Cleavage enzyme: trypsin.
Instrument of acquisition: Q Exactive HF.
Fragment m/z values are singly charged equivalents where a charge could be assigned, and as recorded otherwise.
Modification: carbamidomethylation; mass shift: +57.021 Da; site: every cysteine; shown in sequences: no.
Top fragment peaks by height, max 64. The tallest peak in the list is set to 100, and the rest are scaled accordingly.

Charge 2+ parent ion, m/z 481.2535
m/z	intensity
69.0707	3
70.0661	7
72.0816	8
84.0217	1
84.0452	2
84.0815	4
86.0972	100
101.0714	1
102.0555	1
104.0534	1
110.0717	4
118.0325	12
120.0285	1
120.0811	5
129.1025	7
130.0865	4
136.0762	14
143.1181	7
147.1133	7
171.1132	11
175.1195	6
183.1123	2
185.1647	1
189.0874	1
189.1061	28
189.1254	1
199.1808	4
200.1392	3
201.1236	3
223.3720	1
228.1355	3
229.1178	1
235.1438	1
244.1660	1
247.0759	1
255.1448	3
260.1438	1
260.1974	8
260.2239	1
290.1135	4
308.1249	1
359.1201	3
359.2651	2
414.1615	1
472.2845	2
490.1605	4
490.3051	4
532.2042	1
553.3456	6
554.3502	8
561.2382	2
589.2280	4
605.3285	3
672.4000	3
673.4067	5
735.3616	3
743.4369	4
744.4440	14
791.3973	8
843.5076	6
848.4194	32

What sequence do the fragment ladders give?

The neutral mass calculated from the precursor m/z 481.2535 and charge 2+ is 960.492 Da.

We read the y series from the C-terminus, starting from water plus a proton (19.018):
y1 147.1133: +128.0955 = K
y2 260.1974: +113.0841 = L/I
y3 359.2651: +99.0677 = V
y4 490.3051: +131.0400 = M
y5 605.3285: +115.0234 = D
y 791.3973: +186.0688 = possibly W, or A + D, or E + G (order not shown)
y 848.4194: +57.0221 = G
Between the last y ion and the whole peptide (MH+): 113.08 = L/I

Starting from a proton (1.007), the b series reads from the N-terminus:
b2 171.1132: +170.1059 = possibly A + V, or G + L/I (order not shown)
b3 228.1355: +57.0223 = G

Across the two ladders, b 228.1355 to the complement of y 605.3285: 129.04 = E

The peptide that matches is IGGEDMVIK, with a calculated mass of 960.495 Da. The ladders do not distinguish L from I.

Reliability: 99%
Fragment annotation:
mz,ion
147.11,y1
260.20,y2
359.27,y3
490.31,y4
605.33,y5
791.40,y7
848.42,y8
171.11,b2
228.14,b3
129.10,y1-H2O
130.09,y1-NH3
143.12,a2
200.14,a3
247.08,internal DM
359.12,internal GGED
72.08,immonium V
84.05,immonium E-H2O
84.08,immonium K-NH3
86.10,immonium L/I
102.06,immonium E
104.05,immonium M